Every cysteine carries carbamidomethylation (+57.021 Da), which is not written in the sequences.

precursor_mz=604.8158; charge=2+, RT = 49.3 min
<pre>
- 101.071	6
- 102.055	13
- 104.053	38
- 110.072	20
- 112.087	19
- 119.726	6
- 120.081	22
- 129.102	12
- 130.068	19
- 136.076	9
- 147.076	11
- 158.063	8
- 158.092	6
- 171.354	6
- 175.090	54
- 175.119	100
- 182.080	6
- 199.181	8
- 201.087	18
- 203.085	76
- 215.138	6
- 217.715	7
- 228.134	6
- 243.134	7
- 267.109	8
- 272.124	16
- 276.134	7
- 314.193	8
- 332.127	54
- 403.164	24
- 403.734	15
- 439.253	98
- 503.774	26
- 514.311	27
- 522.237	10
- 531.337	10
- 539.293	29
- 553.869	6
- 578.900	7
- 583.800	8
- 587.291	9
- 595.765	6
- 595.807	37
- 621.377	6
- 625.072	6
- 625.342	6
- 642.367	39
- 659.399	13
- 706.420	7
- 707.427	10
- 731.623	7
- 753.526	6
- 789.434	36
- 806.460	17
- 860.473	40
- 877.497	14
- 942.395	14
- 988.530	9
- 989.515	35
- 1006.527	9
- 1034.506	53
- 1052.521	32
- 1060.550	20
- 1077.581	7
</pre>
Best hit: MAEAFQSLRR
Posterior probability: 99%
Modified residues: none | Theoretical neutral mass: 1207.6132 Da | Precursor error: +3.2 ppm | Share of listed intensity explained: 77% | Cleavages seen: 7 of 9 | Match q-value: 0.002 | Precursor neutral mass: 1207.617 Da | Cleavage: one end was not made by the enzyme | Residues the ladder does not order: S7-R9
Matched peaks: 101.07 = imm Q | 102.06 = imm E | 104.05 = imm M | 112.09 = imm R-NH3 | 120.08 = imm F | 158.09 = y1-NH3 | 175.09 = a2 | 175.12 = y1 | 201.09 = int. AE | 203.09 = b2 | 272.12 = int. AEA | 276.13 = int. FQ | 314.19 = y2-NH3 | 332.13 = b3 | 403.16 = b4 | 403.73 = y6(2+) | 439.25 = y7(2+) | 503.77 = y8(2+) | 514.31 = y4-NH3 | 531.34 = y4 | 539.29 = y9(2+) | 595.81 = precursor-H2O(2+) | 642.37 = y5-NH3 | 659.40 = y5 | 789.43 = y6-NH3 | 806.46 = y6 | 860.47 = y7-NH3 | 877.50 = y7 | 988.53 = y8-H2O | 989.52 = y8-NH3 | 1034.51 = b9 | 1060.55 = y9-NH3 | 1077.58 = y9

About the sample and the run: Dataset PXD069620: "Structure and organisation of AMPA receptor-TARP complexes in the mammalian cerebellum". Sample origin: Sus scrofa domesticus. Native AMPA receptor complexes were purified from pig cerebellar synaptosomes with a GluA4-selective nanobody and analysed by label-free semi-quantitative proteomics to define core subunit and auxiliary subunit (TARP) composition. Triplicate purifications compared digitonin solubilisation, solubilisation with LMNG, and digitonin solubilisation after immunodepletion of GluA2. Digestion of the proteins employed trypsin. The fragmentation method was HCD, and the measurements were made on Q Exactive Plus.